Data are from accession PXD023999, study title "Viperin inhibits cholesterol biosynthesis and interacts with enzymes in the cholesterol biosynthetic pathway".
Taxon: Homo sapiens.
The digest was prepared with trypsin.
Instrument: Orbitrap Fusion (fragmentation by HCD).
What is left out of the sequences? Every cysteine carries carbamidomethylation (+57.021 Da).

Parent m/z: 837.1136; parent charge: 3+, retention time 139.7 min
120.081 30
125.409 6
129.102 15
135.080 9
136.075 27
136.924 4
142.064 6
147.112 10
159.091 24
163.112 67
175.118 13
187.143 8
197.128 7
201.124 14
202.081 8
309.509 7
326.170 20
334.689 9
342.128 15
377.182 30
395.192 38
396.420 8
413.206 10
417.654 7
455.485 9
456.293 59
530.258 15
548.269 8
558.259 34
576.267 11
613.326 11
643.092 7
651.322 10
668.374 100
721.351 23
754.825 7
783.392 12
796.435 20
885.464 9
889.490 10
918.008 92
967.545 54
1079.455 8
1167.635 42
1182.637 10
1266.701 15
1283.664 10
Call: [-17.0265]-QLTSYVGSVRPLVTELDPDAPIR - 99%
Chemical formula: C112H181N29O36
Error: -1.4 ppm
Explained intensity: 58%
Backbone bonds with an ion: 11 of 22
Protein: Nuclear pore complex protein Nup107 (NUP107, P57740)
Annotated peaks:
175.118: y1
456.293: y4
668.374: y6
334.689: y6^2
783.392: y7
613.326: y11^2
796.435: y14^2
889.490: y16^2
918.008: y17^2
967.545: y18^2
326.170: b3
413.206: b4
576.267: b5
395.192: b4-H2O
558.259: b5-H2O
1266.701: b12-H2O
197.128: a2
548.269: a5
201.124: internal VT
136.075: imm Y